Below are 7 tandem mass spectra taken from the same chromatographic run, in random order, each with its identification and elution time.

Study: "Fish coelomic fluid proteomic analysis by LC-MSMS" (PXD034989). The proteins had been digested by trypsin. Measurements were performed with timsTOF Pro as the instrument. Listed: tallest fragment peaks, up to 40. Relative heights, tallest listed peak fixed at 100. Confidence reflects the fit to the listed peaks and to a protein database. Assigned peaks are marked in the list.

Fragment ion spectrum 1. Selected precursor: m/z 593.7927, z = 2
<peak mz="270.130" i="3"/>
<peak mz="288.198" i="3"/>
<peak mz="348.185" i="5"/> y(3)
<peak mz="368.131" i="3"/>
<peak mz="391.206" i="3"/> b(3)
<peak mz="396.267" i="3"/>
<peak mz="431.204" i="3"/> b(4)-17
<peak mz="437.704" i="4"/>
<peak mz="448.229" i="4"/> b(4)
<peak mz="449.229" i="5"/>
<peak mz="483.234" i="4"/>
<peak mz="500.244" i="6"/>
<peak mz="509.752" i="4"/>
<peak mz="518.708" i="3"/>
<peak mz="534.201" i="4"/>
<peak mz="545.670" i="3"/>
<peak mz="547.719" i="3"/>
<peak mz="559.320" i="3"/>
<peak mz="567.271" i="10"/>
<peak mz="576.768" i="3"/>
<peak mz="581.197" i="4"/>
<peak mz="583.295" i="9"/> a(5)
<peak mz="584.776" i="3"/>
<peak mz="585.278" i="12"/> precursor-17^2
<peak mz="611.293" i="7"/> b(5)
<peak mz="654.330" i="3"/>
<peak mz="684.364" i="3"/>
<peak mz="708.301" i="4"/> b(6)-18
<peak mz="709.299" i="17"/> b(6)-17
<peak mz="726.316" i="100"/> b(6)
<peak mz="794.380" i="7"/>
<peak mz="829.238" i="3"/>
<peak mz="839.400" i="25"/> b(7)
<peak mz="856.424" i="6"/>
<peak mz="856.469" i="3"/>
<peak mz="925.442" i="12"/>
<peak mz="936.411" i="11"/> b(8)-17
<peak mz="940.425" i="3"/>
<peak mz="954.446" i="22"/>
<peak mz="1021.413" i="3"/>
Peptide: RAYGYDINSK
P(correct): 99%
RT (min): 13.6

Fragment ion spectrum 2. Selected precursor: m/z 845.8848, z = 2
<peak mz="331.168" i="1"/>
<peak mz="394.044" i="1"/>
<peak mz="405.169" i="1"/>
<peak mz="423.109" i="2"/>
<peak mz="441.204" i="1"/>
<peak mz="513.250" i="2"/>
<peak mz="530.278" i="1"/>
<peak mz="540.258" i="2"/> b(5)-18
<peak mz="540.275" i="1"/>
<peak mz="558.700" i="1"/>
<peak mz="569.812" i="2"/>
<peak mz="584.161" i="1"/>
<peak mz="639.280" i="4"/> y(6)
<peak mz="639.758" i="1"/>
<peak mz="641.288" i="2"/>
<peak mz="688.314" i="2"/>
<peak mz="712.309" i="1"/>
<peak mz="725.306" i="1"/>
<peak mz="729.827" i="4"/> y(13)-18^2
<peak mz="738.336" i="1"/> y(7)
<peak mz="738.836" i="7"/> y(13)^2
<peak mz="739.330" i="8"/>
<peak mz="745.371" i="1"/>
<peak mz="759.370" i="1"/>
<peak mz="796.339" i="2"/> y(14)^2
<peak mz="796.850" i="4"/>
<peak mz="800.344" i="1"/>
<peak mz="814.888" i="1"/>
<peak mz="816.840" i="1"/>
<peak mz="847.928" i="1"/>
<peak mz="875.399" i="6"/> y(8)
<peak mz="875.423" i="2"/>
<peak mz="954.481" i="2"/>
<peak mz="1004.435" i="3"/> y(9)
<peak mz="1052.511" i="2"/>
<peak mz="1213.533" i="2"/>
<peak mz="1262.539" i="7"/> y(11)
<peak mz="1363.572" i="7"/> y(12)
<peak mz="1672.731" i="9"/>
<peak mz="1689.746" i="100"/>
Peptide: VDLTEEEHVC(+57.02)SSASK
P(correct): 99%
RT (min): 28.8

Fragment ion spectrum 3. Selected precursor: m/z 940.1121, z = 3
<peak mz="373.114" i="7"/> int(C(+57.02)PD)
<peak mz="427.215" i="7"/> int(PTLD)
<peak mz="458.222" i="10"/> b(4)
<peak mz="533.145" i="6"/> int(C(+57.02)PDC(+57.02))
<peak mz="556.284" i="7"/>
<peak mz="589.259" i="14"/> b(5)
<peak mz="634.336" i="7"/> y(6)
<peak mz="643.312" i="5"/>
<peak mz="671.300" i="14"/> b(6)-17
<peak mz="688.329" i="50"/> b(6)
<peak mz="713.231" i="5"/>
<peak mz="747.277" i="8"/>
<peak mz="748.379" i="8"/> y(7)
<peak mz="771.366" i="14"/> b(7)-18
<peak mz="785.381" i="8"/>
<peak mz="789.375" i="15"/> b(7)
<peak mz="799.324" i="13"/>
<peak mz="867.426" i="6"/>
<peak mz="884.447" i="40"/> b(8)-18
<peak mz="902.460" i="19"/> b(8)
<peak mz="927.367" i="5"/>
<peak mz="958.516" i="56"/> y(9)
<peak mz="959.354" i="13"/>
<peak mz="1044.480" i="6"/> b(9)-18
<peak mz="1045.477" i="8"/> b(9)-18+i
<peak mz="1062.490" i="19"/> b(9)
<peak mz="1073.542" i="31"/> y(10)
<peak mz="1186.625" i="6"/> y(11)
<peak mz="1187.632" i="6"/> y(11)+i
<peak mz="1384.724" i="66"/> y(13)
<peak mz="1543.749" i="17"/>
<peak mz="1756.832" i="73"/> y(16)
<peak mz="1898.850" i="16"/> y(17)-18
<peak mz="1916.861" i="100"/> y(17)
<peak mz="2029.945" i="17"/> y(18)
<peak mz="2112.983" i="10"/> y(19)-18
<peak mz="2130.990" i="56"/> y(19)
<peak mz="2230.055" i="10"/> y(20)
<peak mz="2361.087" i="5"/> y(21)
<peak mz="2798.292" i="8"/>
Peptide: TNLEMVTIC(+57.02)PDC(+57.02)PTLDPLNSTEGLK
P(correct): 99%
RT (min): 84.9

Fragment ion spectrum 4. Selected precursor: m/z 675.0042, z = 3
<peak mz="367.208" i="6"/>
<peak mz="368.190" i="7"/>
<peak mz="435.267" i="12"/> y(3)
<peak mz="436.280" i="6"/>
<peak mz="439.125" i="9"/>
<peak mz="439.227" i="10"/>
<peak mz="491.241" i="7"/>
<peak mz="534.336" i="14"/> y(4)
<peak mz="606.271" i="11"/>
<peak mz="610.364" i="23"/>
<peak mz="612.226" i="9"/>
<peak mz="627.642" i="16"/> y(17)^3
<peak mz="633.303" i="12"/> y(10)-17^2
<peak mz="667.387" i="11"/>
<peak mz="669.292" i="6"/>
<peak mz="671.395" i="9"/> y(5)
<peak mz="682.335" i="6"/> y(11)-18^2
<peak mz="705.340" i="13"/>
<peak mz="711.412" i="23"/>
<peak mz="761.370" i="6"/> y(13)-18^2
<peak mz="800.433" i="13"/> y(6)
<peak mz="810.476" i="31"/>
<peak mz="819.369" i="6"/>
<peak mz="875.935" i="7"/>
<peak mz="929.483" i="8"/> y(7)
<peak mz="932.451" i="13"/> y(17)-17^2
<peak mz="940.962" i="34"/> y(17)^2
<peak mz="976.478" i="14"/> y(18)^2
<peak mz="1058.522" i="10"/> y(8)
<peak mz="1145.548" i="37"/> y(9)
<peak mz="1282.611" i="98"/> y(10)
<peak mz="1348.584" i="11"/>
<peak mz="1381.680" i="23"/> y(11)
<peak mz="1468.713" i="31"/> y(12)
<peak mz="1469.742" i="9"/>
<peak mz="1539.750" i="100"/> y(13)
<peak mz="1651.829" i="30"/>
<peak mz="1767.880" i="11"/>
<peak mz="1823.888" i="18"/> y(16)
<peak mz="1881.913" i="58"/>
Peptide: AAGGNLASVHSEEEHVFLR
P(correct): 99%
Probable co-eluting peptide: YDC(+57.02)VVTPVPAAR (2+, m/z 674.34): 439.13 -> b(3); 610.36 -> y(6); 711.41 -> y(7); 810.48 -> y(8)
RT (min): 43.6

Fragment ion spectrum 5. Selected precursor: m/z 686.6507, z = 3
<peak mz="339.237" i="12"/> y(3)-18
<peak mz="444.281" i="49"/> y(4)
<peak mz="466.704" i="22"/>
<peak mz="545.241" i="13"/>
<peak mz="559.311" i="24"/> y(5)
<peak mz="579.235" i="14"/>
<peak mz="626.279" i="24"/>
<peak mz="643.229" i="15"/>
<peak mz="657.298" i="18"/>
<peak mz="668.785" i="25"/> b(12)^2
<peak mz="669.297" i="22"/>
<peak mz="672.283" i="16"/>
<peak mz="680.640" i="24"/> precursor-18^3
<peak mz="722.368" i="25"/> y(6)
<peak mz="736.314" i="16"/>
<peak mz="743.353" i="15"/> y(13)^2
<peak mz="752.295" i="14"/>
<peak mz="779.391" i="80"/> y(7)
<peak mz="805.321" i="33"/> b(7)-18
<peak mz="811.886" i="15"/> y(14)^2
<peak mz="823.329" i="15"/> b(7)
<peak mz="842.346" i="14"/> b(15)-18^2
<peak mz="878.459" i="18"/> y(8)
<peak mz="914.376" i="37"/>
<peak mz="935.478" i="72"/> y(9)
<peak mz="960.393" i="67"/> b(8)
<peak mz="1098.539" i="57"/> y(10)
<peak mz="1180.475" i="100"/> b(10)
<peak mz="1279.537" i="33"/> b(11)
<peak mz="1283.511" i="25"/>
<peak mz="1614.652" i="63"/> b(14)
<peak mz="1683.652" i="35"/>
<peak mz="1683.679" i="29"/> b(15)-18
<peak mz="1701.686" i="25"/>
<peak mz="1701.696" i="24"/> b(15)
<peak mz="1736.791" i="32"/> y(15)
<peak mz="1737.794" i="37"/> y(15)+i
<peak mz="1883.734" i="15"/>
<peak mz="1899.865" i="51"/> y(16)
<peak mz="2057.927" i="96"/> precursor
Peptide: ASYNHSYHYGVGYDSPLK
P(correct): 99%
RT (min): 35.7

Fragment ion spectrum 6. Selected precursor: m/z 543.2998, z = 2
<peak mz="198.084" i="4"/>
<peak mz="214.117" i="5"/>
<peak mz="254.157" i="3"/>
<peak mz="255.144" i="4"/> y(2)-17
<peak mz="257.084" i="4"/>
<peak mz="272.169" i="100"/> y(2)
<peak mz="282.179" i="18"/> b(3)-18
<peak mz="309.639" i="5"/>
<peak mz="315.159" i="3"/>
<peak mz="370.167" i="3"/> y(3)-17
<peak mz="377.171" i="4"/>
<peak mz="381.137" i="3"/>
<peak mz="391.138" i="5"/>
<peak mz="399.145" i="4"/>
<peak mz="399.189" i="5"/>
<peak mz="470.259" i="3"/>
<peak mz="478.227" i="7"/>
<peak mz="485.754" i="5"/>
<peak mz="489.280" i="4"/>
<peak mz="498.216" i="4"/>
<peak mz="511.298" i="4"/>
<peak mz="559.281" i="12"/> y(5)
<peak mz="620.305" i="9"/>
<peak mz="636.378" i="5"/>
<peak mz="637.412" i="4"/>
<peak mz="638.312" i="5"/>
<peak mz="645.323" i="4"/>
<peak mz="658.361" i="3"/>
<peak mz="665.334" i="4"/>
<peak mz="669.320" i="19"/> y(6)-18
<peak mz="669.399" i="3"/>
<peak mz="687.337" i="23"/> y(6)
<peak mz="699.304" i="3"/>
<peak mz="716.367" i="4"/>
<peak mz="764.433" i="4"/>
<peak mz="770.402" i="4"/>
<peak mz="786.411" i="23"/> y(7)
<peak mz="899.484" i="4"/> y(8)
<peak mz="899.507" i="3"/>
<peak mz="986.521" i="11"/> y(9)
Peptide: VSLVQTADPR
P(correct): 99%
RT (min): 30.0

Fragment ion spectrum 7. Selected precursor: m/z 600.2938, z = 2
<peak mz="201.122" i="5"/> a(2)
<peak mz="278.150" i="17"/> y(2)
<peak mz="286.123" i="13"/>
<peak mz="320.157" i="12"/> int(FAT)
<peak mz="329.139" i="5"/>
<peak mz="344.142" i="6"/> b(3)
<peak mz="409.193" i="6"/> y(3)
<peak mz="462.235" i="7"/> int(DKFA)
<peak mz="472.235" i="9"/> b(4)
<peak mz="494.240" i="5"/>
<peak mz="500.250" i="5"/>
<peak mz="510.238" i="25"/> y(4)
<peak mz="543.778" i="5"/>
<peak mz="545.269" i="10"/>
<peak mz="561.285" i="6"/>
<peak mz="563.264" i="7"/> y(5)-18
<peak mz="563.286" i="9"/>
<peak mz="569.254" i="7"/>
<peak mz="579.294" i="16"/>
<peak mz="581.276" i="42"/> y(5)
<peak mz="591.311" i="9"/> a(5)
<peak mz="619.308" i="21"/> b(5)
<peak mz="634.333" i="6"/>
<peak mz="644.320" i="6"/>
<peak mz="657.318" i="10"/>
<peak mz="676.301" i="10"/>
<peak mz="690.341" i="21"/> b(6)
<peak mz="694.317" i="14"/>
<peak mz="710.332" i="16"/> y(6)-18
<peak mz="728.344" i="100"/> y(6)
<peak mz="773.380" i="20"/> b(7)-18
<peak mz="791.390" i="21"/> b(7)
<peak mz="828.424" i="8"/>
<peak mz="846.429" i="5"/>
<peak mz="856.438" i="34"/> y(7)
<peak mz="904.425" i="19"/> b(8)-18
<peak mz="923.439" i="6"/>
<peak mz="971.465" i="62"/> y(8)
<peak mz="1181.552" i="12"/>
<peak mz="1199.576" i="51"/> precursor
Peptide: DLDKFATMMK
P(correct): 99%
RT (min): 50.6